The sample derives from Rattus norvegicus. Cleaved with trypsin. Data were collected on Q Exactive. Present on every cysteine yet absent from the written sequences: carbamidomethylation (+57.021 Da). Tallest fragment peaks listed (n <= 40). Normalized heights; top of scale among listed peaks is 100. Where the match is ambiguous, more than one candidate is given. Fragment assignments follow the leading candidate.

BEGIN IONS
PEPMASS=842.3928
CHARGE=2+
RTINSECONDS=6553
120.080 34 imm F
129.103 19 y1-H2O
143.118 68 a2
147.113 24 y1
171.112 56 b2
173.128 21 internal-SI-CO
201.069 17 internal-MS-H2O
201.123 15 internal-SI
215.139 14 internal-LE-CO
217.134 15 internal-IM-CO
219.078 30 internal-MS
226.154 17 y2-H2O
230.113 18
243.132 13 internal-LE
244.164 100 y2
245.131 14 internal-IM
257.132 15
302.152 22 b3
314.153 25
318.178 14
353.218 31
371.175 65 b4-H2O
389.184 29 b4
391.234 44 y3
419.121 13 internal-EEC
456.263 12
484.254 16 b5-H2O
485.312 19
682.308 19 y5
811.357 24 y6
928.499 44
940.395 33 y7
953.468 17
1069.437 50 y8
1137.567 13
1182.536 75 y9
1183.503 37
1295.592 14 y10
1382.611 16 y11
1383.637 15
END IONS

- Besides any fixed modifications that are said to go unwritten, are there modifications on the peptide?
  No, none to report.

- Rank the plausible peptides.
  1. GIMSILEEECMFPK 99%

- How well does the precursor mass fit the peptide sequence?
  Calculated m/z: 842.3932; error: -0.4 ppm.